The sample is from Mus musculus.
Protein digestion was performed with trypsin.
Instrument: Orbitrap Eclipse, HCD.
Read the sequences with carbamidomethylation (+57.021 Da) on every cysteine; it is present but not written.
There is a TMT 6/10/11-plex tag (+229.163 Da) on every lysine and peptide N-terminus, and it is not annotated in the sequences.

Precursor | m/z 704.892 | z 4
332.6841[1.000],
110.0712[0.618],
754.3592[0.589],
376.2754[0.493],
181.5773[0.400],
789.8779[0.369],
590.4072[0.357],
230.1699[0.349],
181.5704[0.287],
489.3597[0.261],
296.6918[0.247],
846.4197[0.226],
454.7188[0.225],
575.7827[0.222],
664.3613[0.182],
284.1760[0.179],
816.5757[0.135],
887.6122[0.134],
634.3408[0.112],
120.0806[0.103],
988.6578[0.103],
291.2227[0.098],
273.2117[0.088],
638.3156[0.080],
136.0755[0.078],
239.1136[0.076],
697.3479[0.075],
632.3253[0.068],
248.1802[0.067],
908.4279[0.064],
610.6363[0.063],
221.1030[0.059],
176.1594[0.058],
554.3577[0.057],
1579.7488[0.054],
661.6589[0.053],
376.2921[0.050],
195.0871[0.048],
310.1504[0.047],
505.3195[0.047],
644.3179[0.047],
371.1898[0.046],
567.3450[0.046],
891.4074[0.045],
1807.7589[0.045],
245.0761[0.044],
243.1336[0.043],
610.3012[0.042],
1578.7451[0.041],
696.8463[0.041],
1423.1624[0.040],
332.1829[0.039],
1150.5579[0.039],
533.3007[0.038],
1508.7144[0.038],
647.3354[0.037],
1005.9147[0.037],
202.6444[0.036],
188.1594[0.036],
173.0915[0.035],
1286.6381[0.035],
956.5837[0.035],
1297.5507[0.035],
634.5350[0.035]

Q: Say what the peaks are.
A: y1 (376.28), y2 (489.36), y3 (590.41), y5 (816.58), y6 (887.61), y7 (988.66), b3 (664.36), b3^2 (332.68), b5 (908.43), b5^2 (454.72), b7 (1150.56), b7^2 (575.78), b8^2 (632.33), b9^2 (696.85), b10^2 (754.36), b11 (1578.75), b11^2 (789.88), b12^2 (846.42), b13^3 (610.30), y8-18^2 (554.36), b3-17 (647.34), b5-17 (891.41), int TA (173.09), int HT-18 (221.10), int HT (239.11), int LE (243.13), int N[+0.9840]E (245.08), int HTA (310.15), immonium H (110.07), immonium Y (136.08), whole tag (230.17), b13^3 isotope (610.64), b11 isotope (1579.75)

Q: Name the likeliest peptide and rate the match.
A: RYN[+0.9840]EDLELEDAIHTAILTLK
Assignment confidence: 0.98

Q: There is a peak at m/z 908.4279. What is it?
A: m/z 908.4279 corresponds to b5, i.e. the first 5 residues (RYNED), charge 1+.

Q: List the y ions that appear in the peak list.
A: y1, y2, y3, y5, y6 and y7.